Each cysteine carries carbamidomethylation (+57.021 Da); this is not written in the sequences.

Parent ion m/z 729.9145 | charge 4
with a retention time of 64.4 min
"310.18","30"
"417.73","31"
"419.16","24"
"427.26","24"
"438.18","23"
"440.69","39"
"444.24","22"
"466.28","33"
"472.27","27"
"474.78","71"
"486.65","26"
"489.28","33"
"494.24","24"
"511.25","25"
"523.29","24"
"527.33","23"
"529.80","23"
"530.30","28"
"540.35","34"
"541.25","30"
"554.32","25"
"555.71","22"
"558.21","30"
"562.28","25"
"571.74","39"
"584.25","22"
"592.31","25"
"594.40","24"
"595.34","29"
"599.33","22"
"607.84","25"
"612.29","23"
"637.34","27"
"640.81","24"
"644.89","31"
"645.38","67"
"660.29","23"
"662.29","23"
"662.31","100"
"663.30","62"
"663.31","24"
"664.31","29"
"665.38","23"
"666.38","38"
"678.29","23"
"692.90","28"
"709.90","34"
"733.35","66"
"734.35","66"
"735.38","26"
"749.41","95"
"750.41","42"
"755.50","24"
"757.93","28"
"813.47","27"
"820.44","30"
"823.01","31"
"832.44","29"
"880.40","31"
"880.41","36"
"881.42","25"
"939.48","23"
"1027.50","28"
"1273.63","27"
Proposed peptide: LIHASNLLLTLVLELVFFFAAETWR
P(correct): 90%
PTMs: none
Elemental formula: C142H218N32O34
Error: -0.8 ppm
Matched intensity: 32%
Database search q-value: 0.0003
Measured neutral mass: 2915.629 Da
Stretches of unproven order: L1-L7, L8-L11, L13-L15, V16-F17, A21-R25
Peak identities:
662.31: y5
733.35: y6 +A
880.41: y7 +F
440.69: y7 2+
1027.50: y8 +F
1273.63: y10 +VF
637.34: y10 2+
749.41: b7
595.34: b11 2+
645.38: b12 2+ +V
823.01: b15 2+ +LEL
444.24: y3-H2O
813.47: b15-H2O 2+
750.41: b7 iso1
881.42: y7 iso1

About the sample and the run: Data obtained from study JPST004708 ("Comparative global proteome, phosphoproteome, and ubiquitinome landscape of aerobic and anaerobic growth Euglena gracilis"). The sample was taken from Euglena gracilis. Proteolytic enzyme: trypsin. Fragments were measured at unit resolution, so match them within 0.5 m/z.